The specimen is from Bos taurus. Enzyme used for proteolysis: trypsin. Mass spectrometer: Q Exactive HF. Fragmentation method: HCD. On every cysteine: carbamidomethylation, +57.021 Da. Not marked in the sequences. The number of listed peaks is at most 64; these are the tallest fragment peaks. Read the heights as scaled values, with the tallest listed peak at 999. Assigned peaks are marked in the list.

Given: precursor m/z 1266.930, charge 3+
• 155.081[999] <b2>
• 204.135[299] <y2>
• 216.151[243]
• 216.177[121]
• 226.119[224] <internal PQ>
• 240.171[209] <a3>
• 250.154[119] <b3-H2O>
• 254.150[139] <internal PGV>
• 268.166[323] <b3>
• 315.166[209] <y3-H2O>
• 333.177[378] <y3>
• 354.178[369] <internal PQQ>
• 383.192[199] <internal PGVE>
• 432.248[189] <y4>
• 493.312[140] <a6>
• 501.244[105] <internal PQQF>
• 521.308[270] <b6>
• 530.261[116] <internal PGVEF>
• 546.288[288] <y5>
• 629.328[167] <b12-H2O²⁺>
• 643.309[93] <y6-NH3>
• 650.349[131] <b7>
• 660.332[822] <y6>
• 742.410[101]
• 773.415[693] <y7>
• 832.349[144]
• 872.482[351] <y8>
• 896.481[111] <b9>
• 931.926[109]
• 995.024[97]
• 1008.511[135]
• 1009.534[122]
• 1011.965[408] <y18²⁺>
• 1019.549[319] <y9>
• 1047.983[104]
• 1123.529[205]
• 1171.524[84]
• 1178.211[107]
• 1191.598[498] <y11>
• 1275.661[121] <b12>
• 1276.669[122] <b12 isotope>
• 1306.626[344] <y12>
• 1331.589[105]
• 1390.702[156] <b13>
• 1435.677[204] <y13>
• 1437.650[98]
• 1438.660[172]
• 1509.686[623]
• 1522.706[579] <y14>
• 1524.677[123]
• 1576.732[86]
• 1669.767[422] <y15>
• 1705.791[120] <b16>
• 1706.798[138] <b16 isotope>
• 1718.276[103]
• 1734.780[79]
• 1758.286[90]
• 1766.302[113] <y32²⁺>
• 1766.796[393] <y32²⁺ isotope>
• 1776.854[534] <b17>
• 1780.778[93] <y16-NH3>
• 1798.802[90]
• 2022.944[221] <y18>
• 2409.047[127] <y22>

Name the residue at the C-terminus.
K = lysine.

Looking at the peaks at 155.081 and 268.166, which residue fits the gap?
The interval measures 113.085 and matches leucine or isoleucine (L/I), residue mass 113.084.

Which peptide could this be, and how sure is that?
#1 GPLPGVEFVLEHDGEEAPQQFSEDGDFVINNVEGK	99%

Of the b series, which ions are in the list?
b2, b3, b6, b7, b9, b12, b13, b16 and b17.

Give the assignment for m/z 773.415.
mz=773.415; ion=y7; description=the last 7 residues (INNVEGK), charge 1+